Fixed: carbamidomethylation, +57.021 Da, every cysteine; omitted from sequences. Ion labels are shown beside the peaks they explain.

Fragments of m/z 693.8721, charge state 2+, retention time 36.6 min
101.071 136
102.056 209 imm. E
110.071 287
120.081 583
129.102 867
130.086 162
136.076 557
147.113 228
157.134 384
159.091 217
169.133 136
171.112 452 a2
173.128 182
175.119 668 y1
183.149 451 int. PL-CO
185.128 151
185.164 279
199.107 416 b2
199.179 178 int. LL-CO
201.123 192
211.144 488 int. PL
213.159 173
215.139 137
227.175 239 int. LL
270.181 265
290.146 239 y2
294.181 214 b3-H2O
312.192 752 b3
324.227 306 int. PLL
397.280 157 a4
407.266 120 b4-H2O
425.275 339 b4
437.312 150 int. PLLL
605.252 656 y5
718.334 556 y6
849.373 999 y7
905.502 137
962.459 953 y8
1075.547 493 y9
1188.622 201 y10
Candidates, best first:
#1 TPLLLMLGQ[+0.9840]EDR [95%]
Modifications: deamidation on Q9 | Molecular formula: C60H103N15O20S | Mass error: +5.2 ppm | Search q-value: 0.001 | Protein match: Acylamino-acid-releasing enzyme (APEH, P13798) | Location: 665-676 | Taxon: Homo sapiens | Measured neutral mass: 1385.730 Da | Residues the ladder does not order: T1-P2, G8-E10

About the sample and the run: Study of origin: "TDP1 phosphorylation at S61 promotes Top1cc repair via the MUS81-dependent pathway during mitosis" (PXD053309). Derived from Homo sapiens. Proteins were subjected to digestion with trypsin. Mass spectrometer Q Exactive, fragmentation HCD.